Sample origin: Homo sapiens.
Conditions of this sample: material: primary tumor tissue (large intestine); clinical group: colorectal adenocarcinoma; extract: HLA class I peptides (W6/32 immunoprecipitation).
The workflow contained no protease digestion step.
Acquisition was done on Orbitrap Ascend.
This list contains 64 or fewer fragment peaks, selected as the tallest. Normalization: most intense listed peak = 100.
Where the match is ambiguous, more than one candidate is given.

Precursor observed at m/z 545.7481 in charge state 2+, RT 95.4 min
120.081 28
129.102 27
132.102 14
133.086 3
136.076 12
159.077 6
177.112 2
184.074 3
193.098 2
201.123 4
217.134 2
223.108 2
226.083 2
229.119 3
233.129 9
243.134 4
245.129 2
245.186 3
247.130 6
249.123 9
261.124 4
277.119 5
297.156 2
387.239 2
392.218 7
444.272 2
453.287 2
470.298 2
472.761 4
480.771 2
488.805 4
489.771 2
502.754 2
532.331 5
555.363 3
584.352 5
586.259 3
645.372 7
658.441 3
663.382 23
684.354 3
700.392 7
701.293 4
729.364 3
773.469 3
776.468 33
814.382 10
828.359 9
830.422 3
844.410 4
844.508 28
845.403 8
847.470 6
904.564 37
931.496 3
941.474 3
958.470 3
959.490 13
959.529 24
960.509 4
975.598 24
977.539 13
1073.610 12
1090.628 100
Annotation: {"y1": 132.102, "y5": 586.259, "y6": 701.293, "y7": 814.382, "b2": 277.119, "a2": 249.123, "Imm-F": 120.081}
Candidates:
  FELDAMDHL (prob. 85%)
  FELDAMHDL (prob. 5%)
The peaks leave doubt about the order of one residue pair.
Modifications: none
Monoisotopic mass: 1089.4801 Da
Precursor mass error: +1.4 ppm
Bond coverage: 4 of 8
Measured neutral mass: 1089.482 Da
Residues the ladder does not order: F1-E2, A5-H8
Further peaks fit a co-eluting peptide: DAKIRIFDL, charge 2, m/z 545.82; its peaks: y2 247.130, b5 584.352, y5 663.382, y6 776.468, b7 844.508, y7 904.564, b8 959.529, y8 975.598